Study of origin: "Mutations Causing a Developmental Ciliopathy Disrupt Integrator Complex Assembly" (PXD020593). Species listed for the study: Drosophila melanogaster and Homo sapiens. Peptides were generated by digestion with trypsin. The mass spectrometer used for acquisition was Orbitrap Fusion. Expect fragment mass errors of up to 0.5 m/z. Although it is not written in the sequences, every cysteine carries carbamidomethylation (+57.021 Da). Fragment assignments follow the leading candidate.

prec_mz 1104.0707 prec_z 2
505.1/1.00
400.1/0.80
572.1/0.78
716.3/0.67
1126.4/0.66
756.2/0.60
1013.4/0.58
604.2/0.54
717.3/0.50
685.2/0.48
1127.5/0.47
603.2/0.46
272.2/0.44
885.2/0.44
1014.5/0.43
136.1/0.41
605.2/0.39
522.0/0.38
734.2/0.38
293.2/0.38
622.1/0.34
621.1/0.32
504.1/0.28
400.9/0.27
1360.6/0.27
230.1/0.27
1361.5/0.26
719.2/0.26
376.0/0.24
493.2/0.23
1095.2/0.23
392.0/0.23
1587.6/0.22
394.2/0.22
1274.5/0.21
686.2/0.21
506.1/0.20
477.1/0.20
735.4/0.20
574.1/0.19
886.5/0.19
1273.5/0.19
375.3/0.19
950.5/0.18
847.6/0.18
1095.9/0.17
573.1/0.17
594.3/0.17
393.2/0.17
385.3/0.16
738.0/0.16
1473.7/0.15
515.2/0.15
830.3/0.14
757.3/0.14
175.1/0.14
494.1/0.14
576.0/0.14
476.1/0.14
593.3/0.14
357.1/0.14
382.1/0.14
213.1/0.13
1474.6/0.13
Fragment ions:
ion	m/z
y_1 +R	175.1
y_2 +P	272.2
y_3 +Q	400.1
y_4 +D	515.2
y_5 +G	572.1
y_6 +L	685.2
y_7 +A	756.2
y_8 +E	885.2
y_9 +Q	1013.4
y_10 +I	1126.4
y_11 +F	1273.5
y_12 +S	1360.6
y_13 +L	1473.7
b_2 +QT	230.1
b_4 +YE	522.0
b_5 +V	621.1
b_6 +L	734.2
y_3-H2O	382.1
b_3-NH3	376.0
b_4-H2O	504.1
b_4-NH3	505.1
b_5-H2O	603.2
b_5-NH3	604.2
b_6-H2O	716.3
b_7-NH3	830.3
parent-H2O^2	1095.2
parent-NH3^2	1095.9
y_3 13C	400.9
b_4-NH3 13C	506.1
y_5 13C	573.1
y_6 13C	686.2
y_7 13C	757.3
y_9 13C	1014.5
y_10 13C	1127.5
y_12 13C	1361.5
y_13 13C	1474.6
Call: QTYEVLLSFIQEALGDQPR (prob. 0.99)
Modifications: none
Calculated monoisotopic mass: 2206.1270 Da
Precursor mass error: -0.1 ppm
Protein match: U5 small nuclear ribonucleoprotein 200 kDa helicase (Brr2, Q9VUV9)
Position in protein: 111-129
Taxon: Drosophila melanogaster
Measured neutral mass: 2206.127 Da